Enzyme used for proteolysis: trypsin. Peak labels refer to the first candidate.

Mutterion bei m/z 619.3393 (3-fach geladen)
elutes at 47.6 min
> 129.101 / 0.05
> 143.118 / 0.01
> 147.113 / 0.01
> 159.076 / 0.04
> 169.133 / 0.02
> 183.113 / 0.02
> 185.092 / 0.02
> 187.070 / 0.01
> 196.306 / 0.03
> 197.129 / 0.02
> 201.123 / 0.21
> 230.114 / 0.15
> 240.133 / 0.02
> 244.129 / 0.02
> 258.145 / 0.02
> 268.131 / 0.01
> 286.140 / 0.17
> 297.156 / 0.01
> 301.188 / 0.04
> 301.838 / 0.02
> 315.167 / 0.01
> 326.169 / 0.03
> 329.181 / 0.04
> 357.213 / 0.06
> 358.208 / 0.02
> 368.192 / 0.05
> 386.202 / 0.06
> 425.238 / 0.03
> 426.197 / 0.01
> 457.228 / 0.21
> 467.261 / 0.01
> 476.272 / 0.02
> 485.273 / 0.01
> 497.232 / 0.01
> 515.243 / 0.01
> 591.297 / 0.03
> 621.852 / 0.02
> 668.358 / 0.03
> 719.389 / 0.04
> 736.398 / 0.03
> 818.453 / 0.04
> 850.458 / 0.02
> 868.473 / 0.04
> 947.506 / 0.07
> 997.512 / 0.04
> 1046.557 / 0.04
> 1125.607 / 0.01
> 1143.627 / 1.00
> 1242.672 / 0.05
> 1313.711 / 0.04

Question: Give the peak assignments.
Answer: 129.101 y1-H2O, 147.113 y1, 159.076 SA internal, 169.133 VP-CO internal, 187.070 EG internal, 197.129 VP internal, 201.123 a2, 230.114 SAA internal, 244.129 KD internal, 258.145 a3, 268.131 b3-H2O, 286.140 b3, 315.167 GVSA internal, 326.169 PVE internal, 329.181 VSAA internal, 357.213 EVK internal, 425.238 VPVE internal, 476.272 y4, 591.297 y5, 621.852 y11^2, 668.358 PVEVKD internal, 719.389 y6, 736.398 y14^2, 818.453 y7, 947.506 y8, 1046.557 y9, 1125.607 y10-H2O, 1143.627 y10, 1242.672 y11, 1313.711 y12

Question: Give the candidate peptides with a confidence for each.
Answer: {"VEGVSAAVPVEVKDSIEK": "secure"}

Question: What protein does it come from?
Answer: Uncharacterized protein (SMACR_06292, A0A8S8ZWH9), residues 521 to 538.

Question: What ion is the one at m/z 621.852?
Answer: You are looking at y11^2 at m/z 621.852, which corresponds to the last 11 residues (VPVEVKDSIEK), charge 2+.

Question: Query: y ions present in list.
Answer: y1, y4, y5, y6, y7, y8, y9, y10, y11, y12 and y14.

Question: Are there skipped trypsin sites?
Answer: Cleavage was missed after K13, for a total of 1.